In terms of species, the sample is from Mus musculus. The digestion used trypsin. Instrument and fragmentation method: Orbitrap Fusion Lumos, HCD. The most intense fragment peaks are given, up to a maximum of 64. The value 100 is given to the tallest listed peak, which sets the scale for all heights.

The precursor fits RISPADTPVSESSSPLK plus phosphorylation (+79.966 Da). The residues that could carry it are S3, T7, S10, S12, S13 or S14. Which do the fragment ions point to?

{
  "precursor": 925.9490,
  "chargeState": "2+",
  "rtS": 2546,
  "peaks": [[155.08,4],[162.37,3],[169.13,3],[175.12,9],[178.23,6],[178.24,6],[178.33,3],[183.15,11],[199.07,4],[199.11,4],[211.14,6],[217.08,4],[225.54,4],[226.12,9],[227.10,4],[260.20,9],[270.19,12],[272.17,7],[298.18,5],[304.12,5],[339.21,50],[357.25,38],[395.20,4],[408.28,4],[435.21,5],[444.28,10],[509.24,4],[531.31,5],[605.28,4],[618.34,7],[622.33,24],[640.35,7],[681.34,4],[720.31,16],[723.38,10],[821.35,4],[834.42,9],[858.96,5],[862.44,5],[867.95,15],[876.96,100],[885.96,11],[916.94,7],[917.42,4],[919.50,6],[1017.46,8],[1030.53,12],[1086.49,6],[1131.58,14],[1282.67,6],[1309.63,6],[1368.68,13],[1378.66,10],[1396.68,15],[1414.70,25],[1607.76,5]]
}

So it is S3: RIS[Phospho]PADTPVSESSSPLK. For b6+ at 720.31, y11+ at 1131.58 and y14+ at 1414.70, S3 gives a match and placement on T7 gives none. Placement on S3 fits b6+ at 720.31, y11+ at 1131.58 and y14+ at 1414.70; placement on S10 does not. S3 fits b6+ at 720.31, y11+ at 1131.58 and y14+ at 1414.70; the alternative, S12, fails to.

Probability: 99%
Fragment ions: 183.15 (internal PL-CO), 199.07 (internal DT-H2O), 199.11 (internal TP), 211.14 (internal PL), 217.08 (internal DT), 260.20 (y2+), 270.19 (b2+), 298.18 (internal TPV), 304.12 (internal SES), 339.21 (b3-H3PO4+), 357.25 (y3+), 444.28 (y4+), 509.24 (b9++), 531.31 (y5+), 605.28 (b5+), 618.34 (y6+), 622.33 (b6-H3PO4+), 720.31 (b6+), 723.38 (b7-H3PO4+), 821.35 (b7+), 834.42 (y8+), 876.96 (precursor-H3PO4++), 916.94 (precursor-H2O++), 917.42 (precursor-NH3++), 919.50 (b9-H3PO4+), 1017.46 (b9+), 1030.53 (y10+), 1086.49 (b10-H2O+), 1131.58 (y11+), 1309.63 (b13-H3PO4+), 1396.68 (b14-H3PO4+), 1414.70 (y14+)